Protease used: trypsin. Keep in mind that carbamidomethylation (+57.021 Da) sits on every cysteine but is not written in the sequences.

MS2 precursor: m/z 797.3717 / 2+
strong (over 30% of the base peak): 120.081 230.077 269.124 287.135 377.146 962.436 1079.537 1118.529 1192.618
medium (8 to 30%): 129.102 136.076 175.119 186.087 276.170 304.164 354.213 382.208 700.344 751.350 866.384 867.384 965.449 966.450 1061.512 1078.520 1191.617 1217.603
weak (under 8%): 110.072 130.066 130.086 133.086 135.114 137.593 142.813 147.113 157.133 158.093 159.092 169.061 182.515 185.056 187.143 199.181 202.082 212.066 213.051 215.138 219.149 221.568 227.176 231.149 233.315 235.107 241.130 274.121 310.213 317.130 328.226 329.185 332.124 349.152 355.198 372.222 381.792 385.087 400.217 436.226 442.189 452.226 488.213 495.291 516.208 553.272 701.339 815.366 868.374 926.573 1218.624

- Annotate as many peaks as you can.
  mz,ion
175.119,y1 +R
452.226,y3 +YN
553.272,y4 +T
700.344,y5 +F
815.366,y6 +D
962.436,y7 +F
1061.512,y8 +V
1118.529,y9 +G
1217.603,y10 +V
230.077,b2 +DN
377.146,b3 +F
158.093,y1-NH3
212.066,b2-H2O
213.051,b2-NH3
516.208,b5-NH3
202.082,a2
349.152,a3
304.164,FVG internal
120.081,imm F
136.076,imm Y
701.339,y5 isotope
1218.624,y10 isotope

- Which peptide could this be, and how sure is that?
    DNFVGVFDFTYNR [99%]

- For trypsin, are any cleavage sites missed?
  No.

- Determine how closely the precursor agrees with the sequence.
  The expected m/z is 797.3703, making the error +1.8 ppm.

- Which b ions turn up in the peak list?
  b2 and b3.